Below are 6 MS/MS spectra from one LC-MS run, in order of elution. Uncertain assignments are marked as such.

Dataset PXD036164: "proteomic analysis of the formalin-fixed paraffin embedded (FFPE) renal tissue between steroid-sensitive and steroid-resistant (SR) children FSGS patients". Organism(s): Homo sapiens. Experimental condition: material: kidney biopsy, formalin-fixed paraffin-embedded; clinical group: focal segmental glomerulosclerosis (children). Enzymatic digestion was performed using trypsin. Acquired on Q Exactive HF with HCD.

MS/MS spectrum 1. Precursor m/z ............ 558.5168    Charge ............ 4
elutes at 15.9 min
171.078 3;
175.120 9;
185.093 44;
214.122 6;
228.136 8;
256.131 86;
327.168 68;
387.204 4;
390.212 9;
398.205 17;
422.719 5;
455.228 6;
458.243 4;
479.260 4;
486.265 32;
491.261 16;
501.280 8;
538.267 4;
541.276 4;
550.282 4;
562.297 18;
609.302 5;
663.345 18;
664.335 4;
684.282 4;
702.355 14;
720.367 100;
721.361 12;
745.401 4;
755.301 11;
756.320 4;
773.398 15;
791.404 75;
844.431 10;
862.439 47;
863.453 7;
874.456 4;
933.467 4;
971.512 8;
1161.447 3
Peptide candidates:
1. SSEHENAYENVPEEEGK[+28.0313]VR, probability 35%
Ion assignments:
171.078 3 ?;
175.120 9 y1;
185.093 44 ?;
214.122 6 ?;
228.136 8 ?;
256.131 86 ?;
327.168 68 ?;
387.204 4 ?;
390.212 9 ?;
398.205 17 ?;
422.719 5 ?;
455.228 6 ?;
458.243 4 ?;
479.260 4 ?;
486.265 32 y8++;
491.261 16 ?;
501.280 8 ?;
538.267 4 ?;
541.276 4 ?;
550.282 4 ?;
562.297 18 ?;
609.302 5 ?;
663.345 18 ?;
664.335 4 ?;
684.282 4 ?;
702.355 14 ?;
720.367 100 ?;
721.361 12 ?;
745.401 4 ?;
755.301 11 b7;
756.320 4 ?;
773.398 15 ?;
791.404 75 ?;
844.431 10 ?;
862.439 47 ?;
863.453 7 ?;
874.456 4 y7;
933.467 4 ?;
971.512 8 y8;
1161.447 3 b10

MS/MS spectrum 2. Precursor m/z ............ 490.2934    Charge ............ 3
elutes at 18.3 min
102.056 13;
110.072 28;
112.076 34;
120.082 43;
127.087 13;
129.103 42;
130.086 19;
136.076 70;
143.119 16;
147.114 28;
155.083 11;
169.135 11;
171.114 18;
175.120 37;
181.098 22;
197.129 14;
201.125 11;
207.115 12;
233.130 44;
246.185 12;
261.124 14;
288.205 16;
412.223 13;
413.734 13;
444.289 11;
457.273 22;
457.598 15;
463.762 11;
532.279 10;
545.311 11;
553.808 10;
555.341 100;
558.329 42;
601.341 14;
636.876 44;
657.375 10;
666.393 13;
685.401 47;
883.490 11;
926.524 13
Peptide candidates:
1. VPYPK[+28.0313]AGAVNPTVK, probability 80%
Ion assignments:
102.056 13 ?;
110.072 28 ?;
112.076 34 ?;
120.082 43 ?;
127.087 13 ?;
129.103 42 y1-H2O;
130.086 19 y1-NH3;
136.076 70 imm Y;
143.119 16 int(AV-CO);
147.114 28 y1;
155.083 11 ?;
169.135 11 a2;
171.114 18 int(AV);
175.120 37 ?;
181.098 22 ?;
197.129 14 b2;
201.125 11 int(TV);
207.115 12 ?;
233.130 44 int(PY-CO);
246.185 12 y2;
261.124 14 int(PY);
288.205 16 ?;
412.223 13 int(VNPT);
413.734 13 ?;
444.289 11 y4;
457.273 22 y13+++;
457.598 15 ?;
463.762 11 ?;
532.279 10 ?;
545.311 11 ?;
553.808 10 ?;
555.341 100 y11++;
558.329 42 y5;
601.341 14 ?;
636.876 44 y12++;
657.375 10 ?;
666.393 13 b6-H2O;
685.401 47 y13++;
883.490 11 ?;
926.524 13 ?

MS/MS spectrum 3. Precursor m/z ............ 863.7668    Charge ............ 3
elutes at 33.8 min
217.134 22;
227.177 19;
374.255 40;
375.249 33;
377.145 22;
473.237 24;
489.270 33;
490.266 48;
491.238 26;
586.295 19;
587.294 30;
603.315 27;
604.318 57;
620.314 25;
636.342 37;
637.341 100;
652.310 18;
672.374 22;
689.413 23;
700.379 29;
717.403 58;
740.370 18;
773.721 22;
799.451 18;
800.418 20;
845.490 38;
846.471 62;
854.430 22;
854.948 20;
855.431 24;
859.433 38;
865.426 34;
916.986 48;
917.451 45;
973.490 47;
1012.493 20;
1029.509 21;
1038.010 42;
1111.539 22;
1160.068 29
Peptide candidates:
1. VGNPFELDTQQGPQVDK[+28.0313]EQFER, probability 30%
Ion assignments:
217.134 22 ?;
227.177 19 ?;
374.255 40 ?;
375.249 33 ?;
377.145 22 ?;
473.237 24 ?;
489.270 33 ?;
490.266 48 ?;
491.238 26 ?;
586.295 19 ?;
587.294 30 ?;
603.315 27 ?;
604.318 57 ?;
620.314 25 ?;
636.342 37 ?;
637.341 100 ?;
652.310 18 ?;
672.374 22 ?;
689.413 23 ?;
700.379 29 ?;
717.403 58 ?;
740.370 18 b7-NH3;
773.721 22 y19+++;
799.451 18 ?;
800.418 20 ?;
845.490 38 ?;
846.471 62 ?;
854.430 22 ?;
854.948 20 ?;
855.431 24 ?;
859.433 38 y14++;
865.426 34 ?;
916.986 48 ?;
917.451 45 ?;
973.490 47 y16++;
1012.493 20 ?;
1029.509 21 ?;
1038.010 42 y17++;
1111.539 22 y18++;
1160.068 29 y19++

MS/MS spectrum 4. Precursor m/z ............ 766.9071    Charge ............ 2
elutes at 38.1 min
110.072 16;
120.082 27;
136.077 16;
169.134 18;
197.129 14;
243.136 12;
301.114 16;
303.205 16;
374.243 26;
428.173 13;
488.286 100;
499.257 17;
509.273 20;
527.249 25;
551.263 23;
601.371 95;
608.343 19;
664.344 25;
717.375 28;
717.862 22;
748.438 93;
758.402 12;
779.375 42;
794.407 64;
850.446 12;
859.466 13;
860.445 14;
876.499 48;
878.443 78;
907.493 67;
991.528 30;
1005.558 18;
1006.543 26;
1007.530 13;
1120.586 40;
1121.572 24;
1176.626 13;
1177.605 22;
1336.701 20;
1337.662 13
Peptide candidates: not identified

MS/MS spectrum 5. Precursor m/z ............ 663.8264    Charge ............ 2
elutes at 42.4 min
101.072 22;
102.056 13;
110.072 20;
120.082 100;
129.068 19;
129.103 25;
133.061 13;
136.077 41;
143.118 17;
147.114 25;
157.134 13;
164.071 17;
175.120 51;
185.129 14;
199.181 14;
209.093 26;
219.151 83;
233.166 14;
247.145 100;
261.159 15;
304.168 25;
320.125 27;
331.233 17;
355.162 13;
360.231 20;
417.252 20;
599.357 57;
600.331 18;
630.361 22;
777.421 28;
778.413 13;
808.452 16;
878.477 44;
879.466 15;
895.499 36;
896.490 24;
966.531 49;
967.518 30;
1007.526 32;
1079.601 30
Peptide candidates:
1. [+27.9949]-YQETFNVIER, probability 90%
Mass error: +9.8 ppm
Ion assignments:
101.072 22 imm Q;
102.056 13 imm E;
110.072 20 ?;
120.082 100 imm F;
129.068 19 ?;
129.103 25 ?;
133.061 13 ?;
136.077 41 imm Y;
143.118 17 ?;
147.114 25 ?;
157.134 13 ?;
164.071 17 a1;
175.120 51 y1;
185.129 14 ?;
199.181 14 ?;
209.093 26 ?;
219.151 83 ?;
233.166 14 ?;
247.145 100 ?;
261.159 15 ?;
304.168 25 y2;
320.125 27 b2;
331.233 17 ?;
355.162 13 ?;
360.231 20 ?;
417.252 20 y3;
599.357 57 ?;
600.331 18 ?;
630.361 22 y5;
777.421 28 y6;
778.413 13 ?;
808.452 16 ?;
878.477 44 y7;
879.466 15 ?;
895.499 36 ?;
896.490 24 ?;
966.531 49 ?;
967.518 30 ?;
1007.526 32 y8;
1079.601 30 ?

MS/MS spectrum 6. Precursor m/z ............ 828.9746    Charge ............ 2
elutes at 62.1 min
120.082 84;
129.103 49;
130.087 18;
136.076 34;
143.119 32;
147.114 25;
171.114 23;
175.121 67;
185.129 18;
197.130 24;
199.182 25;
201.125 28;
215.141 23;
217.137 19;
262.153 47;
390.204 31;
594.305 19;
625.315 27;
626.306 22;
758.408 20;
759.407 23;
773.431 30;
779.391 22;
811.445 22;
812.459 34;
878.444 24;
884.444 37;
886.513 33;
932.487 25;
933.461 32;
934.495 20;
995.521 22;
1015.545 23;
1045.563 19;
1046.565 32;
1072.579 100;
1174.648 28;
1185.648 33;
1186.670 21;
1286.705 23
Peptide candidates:
1. LGLSTLGELK[+27.9949]QNLSR, probability 85%
Mass error: +8.5 ppm
Ion assignments:
120.082 84 ?;
129.103 49 ?;
130.087 18 ?;
136.076 34 ?;
143.119 32 a2;
147.114 25 ?;
171.114 23 b2;
175.121 67 y1;
185.129 18 ?;
197.130 24 ?;
199.182 25 ?;
201.125 28 ?;
215.141 23 ?;
217.137 19 ?;
262.153 47 y2;
390.204 31 ?;
594.305 19 ?;
625.315 27 ?;
626.306 22 ?;
758.408 20 ?;
759.407 23 ?;
773.431 30 y6;
779.391 22 ?;
811.445 22 ?;
812.459 34 ?;
878.444 24 ?;
884.444 37 ?;
886.513 33 y7;
932.487 25 ?;
933.461 32 ?;
934.495 20 ?;
995.521 22 ?;
1015.545 23 y8;
1045.563 19 ?;
1046.565 32 ?;
1072.579 100 y9;
1174.648 28 ?;
1185.648 33 y10;
1186.670 21 ?;
1286.705 23 y11